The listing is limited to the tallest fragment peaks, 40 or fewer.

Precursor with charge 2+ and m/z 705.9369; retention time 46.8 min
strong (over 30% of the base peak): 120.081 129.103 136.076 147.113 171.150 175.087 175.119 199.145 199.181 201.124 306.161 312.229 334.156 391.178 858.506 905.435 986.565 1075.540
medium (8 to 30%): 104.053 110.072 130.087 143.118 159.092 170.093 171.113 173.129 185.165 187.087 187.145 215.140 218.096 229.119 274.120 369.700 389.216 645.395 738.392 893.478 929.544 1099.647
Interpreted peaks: 129.103: y1-H2O, 199.145: b2, 986.565: y12, 312.229: b3, 171.150: a2, 147.113: y1, 201.124: y2-NH3, 858.506: y10, 1099.647: y13, 645.395: y7, 130.087: y1-NH3, 929.544: y11
Candidates:
1. VVIIGAGGVGTVVAAK [90%]
Modified residues: none | Chemical formula: C64H115N17O18 | Calculated monoisotopic mass: 1409.8606 Da | Matched intensity: 36% | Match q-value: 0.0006 | Measured neutral mass: 1409.859 Da | Stretches of unproven order: G7-V9, G10-A15
Likely interfering peptide: FWGLGSDGTVGANK [z=2] - 334.156: b2, 389.216: y4, 391.178: b3, 905.435: y10, 1075.540: y12

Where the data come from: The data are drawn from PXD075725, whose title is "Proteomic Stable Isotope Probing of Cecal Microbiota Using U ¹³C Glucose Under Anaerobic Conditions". The sample: organism: mouse cecal microbiota; treatment: 100% U-13C glucose labelling; medium: deoxygenated M9 medium with 0.3 g/L sodium thioglycolate; setting: anaerobic incubation. Digestion enzyme: trypsin. Instrument used: Orbitrap Fusion Lumos. Fragmentation used: HCD.